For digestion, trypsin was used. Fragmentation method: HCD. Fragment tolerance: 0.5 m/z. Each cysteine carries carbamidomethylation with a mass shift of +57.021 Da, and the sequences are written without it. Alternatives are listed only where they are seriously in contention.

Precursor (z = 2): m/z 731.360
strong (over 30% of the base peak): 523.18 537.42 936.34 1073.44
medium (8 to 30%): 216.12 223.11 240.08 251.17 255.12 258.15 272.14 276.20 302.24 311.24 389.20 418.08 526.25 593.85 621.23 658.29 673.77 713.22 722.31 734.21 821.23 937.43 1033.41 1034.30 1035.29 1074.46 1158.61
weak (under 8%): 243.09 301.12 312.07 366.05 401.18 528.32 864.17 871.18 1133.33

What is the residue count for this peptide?
11 residues long.

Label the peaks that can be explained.
  276.20 y2
  389.20 y3
  526.25 y4
  673.77 y10^2
  272.14 b2
  621.23 b4
  734.21 b5
  821.23 b6
  936.34 b7
  1073.44 b8
  537.42 b8^2
  593.85 b9^2
  658.29 b10^2
  258.15 y2-H2O
  255.12 b2-NH3
  418.08 b3-NH3
  528.32 b8-H2O^2
  722.31 prec-H2O^2
  937.43 b7+i
  1074.46 b8+i

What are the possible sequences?
DRYWISDHIEK
Confidence: 99%

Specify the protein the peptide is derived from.
Polyketide synthase PksN (pksN, O31782), residues 3178 to 3188.

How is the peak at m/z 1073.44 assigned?
The ion at m/z 1073.44 is b8, corresponding to the first 8 residues (DRYWISDH), charge 1+.